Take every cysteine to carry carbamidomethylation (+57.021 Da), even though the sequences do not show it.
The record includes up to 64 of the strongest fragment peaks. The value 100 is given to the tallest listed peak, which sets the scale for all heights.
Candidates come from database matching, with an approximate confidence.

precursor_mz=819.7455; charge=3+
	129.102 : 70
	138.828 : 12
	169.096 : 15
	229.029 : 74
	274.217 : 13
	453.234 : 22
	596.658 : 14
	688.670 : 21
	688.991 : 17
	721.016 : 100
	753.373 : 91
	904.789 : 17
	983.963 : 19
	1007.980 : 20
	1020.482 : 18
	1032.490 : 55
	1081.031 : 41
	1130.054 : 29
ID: KAPPPSLTDCIGTVDSRAESIDK
Confidence: 60%
Observed mass: 2456.215 Da
Labelled peaks: 453.234 is y8++, 1020.482 is y9, 983.963 is y18++, 1032.490 is y19++, 721.016 is y20+++, 129.102 is y1-H2O

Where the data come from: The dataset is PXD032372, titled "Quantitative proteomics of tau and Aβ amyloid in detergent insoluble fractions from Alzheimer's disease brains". Sample from Homo sapiens. The sample: material: frontal cortex; clinical group: Alzheimer's disease. The proteins were cleaved with Lys-N. Instrument: Orbitrap Eclipse, HCD.